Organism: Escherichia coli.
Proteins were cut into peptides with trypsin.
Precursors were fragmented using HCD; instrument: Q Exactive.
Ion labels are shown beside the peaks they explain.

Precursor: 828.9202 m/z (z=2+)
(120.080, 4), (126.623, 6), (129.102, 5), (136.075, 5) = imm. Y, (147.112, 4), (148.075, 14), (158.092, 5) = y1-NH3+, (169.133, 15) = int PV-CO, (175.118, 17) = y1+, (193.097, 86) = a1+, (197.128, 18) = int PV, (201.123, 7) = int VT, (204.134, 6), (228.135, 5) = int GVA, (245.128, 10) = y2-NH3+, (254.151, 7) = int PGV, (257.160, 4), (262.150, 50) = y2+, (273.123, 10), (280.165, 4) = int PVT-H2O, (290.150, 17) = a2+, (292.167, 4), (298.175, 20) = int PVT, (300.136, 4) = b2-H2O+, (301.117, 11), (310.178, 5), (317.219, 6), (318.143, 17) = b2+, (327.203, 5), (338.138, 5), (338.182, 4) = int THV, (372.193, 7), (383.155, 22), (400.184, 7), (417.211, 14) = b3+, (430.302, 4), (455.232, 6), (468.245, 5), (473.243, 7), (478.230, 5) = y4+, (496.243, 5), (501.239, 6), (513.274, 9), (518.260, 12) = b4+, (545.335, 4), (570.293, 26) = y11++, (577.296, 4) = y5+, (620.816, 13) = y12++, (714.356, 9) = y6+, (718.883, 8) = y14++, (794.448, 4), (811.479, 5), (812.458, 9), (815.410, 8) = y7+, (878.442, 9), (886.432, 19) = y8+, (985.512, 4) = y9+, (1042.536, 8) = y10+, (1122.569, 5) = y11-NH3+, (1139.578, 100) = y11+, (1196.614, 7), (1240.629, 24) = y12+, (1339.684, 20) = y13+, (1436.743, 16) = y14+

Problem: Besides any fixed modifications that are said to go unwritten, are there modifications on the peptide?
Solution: Yes. Modification entry: carbamidomethylation on the N-terminus.

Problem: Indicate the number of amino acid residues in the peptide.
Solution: Length: 15 residues.

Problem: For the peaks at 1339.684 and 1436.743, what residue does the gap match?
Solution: The residue matching the gap of 97.059 is proline (P), residue mass 97.053.

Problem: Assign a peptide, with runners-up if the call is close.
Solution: [Carbamidomethyl]-YPVTPGVATHVTDSR - 0.85; or another sequence or form - 0.15

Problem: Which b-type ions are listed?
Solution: b2, b3 and b4.

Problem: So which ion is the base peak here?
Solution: At m/z 1139.578: y11+, corresponding to the last 11 residues (PGVATHVTDSR), charge 1+.

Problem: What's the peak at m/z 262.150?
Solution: The signal at m/z 262.150 corresponds to y2+, namely the last 2 residues (SR), charge 1+.

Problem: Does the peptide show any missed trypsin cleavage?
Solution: Count: 0.